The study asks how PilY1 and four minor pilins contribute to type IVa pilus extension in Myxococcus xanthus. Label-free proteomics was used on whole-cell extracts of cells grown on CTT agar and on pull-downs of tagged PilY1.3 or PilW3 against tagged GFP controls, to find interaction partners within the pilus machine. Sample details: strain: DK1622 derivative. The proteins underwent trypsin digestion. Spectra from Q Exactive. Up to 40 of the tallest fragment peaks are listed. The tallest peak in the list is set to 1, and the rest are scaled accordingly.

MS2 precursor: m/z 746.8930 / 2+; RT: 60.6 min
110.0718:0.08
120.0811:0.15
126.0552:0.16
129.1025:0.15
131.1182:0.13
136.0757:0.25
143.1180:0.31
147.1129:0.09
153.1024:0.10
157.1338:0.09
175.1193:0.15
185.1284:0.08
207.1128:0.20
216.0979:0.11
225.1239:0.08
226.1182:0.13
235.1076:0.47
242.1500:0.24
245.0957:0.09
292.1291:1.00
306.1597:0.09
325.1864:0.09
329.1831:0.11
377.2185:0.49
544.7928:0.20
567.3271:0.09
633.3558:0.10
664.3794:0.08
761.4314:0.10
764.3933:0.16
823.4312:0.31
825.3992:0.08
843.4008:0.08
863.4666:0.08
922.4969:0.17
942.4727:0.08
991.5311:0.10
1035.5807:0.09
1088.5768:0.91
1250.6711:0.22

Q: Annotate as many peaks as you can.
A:
ion	m/z
y1	147.1129
y7	633.3558
y8	764.3933
y9	863.4666
y11	991.5311
y12	1088.5768
y12 2+	544.7928
b2	235.1076
b3	292.1291
y1-H2O	129.1025
a2	207.1128
int(SGA)	216.0979
int(PGA)	226.1182
int(AGI)	242.1500
int(GIPG)	325.1864
Y immonium	136.0757

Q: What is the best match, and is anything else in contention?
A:
1. YAGIPGAVMSGATAVK (99%)

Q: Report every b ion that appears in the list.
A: b2 and b3.

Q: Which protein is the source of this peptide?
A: Uncharacterized protein (MXAN_6152, Q1CZ90), residues 178 to 193.

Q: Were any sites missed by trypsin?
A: The peptide contains none.